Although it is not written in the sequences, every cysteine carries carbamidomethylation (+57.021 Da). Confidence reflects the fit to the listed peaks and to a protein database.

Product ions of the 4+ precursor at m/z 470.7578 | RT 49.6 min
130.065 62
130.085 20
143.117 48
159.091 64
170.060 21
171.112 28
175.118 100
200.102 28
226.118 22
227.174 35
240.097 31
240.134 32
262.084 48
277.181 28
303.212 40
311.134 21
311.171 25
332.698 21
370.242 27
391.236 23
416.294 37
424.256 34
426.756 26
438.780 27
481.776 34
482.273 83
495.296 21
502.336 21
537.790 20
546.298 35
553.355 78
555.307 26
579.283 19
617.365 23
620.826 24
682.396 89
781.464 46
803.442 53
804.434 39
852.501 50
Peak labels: y1 = 175.118, y2 = 303.212, y3 = 416.294, y4 = 553.355, y4(2+) = 277.181, y5 = 682.396, y6 = 781.464, y6(2+) = 391.236, y7 = 852.501, y7(2+) = 426.756, y9(2+) = 555.307, y10(2+) = 620.826, b3 = 370.242, y5-H2O(2+) = 332.698, y8-H2O(2+) = 481.776, y8-NH3(2+) = 482.273, y9-H2O(2+) = 546.298, b2-NH3 = 240.134, b4-NH3 = 424.256, b5-NH3 = 495.296, int. AV-CO = 143.117, int. AV = 171.112, int. AQ = 200.102
Sequence: QKLAAQMEQAVEHLKR [very high]
Modifications: none | Elemental formula: C80H138N26O24S | Calculated mass: 1879.0098 Da | Precursor error: -4.1 ppm | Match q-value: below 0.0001 | Source protein: Ribosome-recycling factor (frr, A0A0K2GB51) | Species: Nitrospira moscoviensis | Precursor neutral mass: 1879.002 Da | Order not shown by the fragments: Q1-L3, A4-Q6, E8-Q9

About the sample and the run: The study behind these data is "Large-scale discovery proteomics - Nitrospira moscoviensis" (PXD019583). Sampled organism(s): Nitrospira moscoviensis. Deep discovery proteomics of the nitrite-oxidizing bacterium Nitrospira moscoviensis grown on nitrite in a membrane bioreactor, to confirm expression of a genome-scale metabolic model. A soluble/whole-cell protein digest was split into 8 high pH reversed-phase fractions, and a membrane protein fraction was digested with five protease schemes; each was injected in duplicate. Sample details: run type: fraction series; strain: M-1; genome: NZ_CP011801.1; material: cells; medium: NOB mineral salts medium with nitrite; setting: membrane bioreactor, steady state; extract: soluble protein fraction, high pH reversed-phase fractionated; fraction: high pH fraction 6. The sample was digested using trypsin. Spectra from Q Exactive.